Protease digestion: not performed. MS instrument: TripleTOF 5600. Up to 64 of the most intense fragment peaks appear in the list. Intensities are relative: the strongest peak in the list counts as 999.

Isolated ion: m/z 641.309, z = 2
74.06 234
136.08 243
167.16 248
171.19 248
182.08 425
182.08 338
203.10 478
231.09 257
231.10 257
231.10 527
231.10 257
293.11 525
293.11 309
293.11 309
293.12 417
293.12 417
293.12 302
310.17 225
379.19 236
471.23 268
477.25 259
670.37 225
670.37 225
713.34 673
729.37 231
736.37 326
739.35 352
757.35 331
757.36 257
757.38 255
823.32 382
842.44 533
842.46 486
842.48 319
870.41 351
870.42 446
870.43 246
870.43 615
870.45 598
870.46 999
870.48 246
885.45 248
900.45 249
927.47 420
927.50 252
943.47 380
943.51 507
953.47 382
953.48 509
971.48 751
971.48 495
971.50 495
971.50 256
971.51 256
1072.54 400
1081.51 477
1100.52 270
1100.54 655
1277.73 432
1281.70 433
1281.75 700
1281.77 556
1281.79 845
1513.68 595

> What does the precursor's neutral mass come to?
It is 1280.603 Da, since (m/z − 1.00728) × 2 gives that value.

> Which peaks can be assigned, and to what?
182.08 is y1+ +Y, 1081.51 is y9+, 471.23 is b4+, 757.36 is b7+ +QGT, 379.19 is b7++, 870.45 is b8+ +L, 971.48 is b9+ +T, 1100.54 is b10+ +E, 293.11 is y2-H2O+, 739.35 is b7-H2O+, 953.48 is b9-H2O+, 729.37 is a7+, 943.51 is a9+, 1072.54 is a10+

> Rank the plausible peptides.
AENRQGTLTEY
Probability: 99%